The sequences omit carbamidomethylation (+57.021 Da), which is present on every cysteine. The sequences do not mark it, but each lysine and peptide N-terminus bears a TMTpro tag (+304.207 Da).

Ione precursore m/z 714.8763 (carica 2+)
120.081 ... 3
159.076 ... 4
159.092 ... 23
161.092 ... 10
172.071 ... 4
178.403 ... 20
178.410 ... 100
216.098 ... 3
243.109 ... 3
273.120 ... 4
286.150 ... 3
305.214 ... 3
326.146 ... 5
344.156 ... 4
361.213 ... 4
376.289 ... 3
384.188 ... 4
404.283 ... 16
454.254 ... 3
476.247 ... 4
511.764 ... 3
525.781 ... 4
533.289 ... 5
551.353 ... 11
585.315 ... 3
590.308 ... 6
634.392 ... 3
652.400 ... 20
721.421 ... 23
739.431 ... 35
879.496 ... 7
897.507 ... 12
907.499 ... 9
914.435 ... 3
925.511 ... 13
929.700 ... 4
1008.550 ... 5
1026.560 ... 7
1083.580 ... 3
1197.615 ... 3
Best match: VFTSWTGGGAAA
Probability: 99%
Modified residues: only the fixed ones; Precursor error: +0.8 ppm; Matched intensity: 52%; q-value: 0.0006; Protein match: Protease 1 (P15636); Position in protein: 435-446; Observed mass: 1427.738 Da; Termini: one end was not made by the enzyme; Order not shown by the fragments: none
Explained peaks: 739.431: b4, 721.421: b4-H2O, 159.092: Imm-W, 652.400: b3, 404.283: b1, 925.511: b5, 551.353: b2, 161.092: y2, 907.499: b5-H2O, 1026.560: b6, 1008.550: b6-H2O, 273.120: internal TGGG, 172.071: internal GGG, 159.076: internal TG, 305.214: whole tag, 120.081: Imm-F, 216.098: internal TGG, 243.109: internal GGGA, 1083.580: b7, 634.392: b3-H2O, 376.289: a1, 1197.615: b9

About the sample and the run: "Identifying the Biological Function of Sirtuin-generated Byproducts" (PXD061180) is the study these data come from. Organism of origin: Homo sapiens. Recorded for this sample: strain: HCT116; material: cell lysate; extract: soluble fraction after 48-58 °C heat gradient; multiplexed treatments: water control, O-acetyl-ADP-ribose, ADP-ribose, nicotinamide, NAD, AMP (1 mM each). The digesting enzyme was trypsin. The peptide ions were fragmented by HCD; the mass spectrometer was Orbitrap Fusion Lumos.